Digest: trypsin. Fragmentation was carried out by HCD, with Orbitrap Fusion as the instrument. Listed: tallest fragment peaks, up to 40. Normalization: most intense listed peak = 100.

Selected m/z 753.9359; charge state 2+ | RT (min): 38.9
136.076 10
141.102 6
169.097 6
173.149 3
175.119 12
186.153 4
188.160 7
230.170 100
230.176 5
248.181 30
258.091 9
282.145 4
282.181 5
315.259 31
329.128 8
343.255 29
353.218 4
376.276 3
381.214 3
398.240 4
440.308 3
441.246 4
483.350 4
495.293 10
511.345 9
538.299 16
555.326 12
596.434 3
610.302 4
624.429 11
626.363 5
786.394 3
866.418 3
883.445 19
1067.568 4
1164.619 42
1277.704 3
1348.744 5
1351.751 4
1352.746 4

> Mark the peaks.
y1 = 175.119 | y5 = 555.326 | y6 = 626.363 | y7 = 786.394 | y8 = 883.445 | y10 = 1067.568 | y11 = 1164.619 | b1 = 343.255 | b2 = 440.308 | b3 = 511.345 | b4 = 624.429 | y4-NH3 = 441.246 | y5-NH3 = 538.299 | y8-NH3 = 866.418 | a1 = 315.259 | a3 = 483.350 | a4 = 596.434 | internal PA-CO = 141.102 | internal PA = 169.097 | internal PC[+57.0215] = 258.091 | internal PPS = 282.145 | internal PAL = 282.181 | internal PC[+57.0215]A = 329.128 | internal PPSV = 381.214 | internal PALPC[+57.0215]A = 610.302 | whole tag = 230.170

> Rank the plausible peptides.
[+229.1629]-LPALPC[+57.0215]APPSVR
Confidence: near certain, 99%

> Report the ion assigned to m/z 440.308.
m/z 440.308, ion b2, the first 2 residues (LP), charge 1+.

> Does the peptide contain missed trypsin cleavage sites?
No missed cleavages.

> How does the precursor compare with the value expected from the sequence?
The error is -1.2 ppm relative to the theoretical m/z of 753.9368.